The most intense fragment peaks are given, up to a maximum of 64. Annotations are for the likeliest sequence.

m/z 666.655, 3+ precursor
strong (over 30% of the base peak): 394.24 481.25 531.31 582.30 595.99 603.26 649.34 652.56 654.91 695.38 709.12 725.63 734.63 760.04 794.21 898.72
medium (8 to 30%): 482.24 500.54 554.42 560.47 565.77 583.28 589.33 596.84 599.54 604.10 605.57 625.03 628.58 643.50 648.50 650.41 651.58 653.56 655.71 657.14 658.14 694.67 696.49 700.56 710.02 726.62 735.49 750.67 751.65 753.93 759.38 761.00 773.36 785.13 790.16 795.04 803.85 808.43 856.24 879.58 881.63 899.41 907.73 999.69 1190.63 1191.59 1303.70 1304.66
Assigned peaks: 394.24 = y3 | 481.25 = y4 | 582.30 = y5 | 695.38 = y6 | 808.43 = y7 | 879.58 = y8 | 734.63 = y13(2+) | 907.73 = y16(2+) | 531.31 = b5 | 560.47 = b10(2+) | 1190.63 = b11 | 595.99 = b11(2+) | 1303.70 = b12 | 652.56 = b12(2+) | 709.12 = b13(2+) | 759.38 = b14(2+) | 643.50 = b12-H2O(2+) | 750.67 = b14-H2O(2+) | 794.21 = b15-H2O(2+) | 482.24 = y4 isotope | 583.28 = y5 isotope | 696.49 = y6 isotope | 1191.59 = b11 isotope | 1304.66 = b12 isotope
Match: ALSMQPSQFEALLTSC(cam)SK - 99%
Calculated monoisotopic mass: 1996.9598 Da; Explained intensity: 54%; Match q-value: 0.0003; Source protein: Pherophorin domain-containing protein (CHLRE_11g468800v5, A0A2K3D874); Position in protein: 259-276; Neutral mass: 1996.943 Da; Order taken from the database: A1-L2, S3-Q5, P6-E10, C16-K18

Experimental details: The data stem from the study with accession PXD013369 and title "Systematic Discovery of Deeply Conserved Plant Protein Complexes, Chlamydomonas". The sample material stems from Chlamydomonas reinhardtii. Proteins were proteolysed with trypsin. Expect fragment mass errors of up to 0.5 m/z.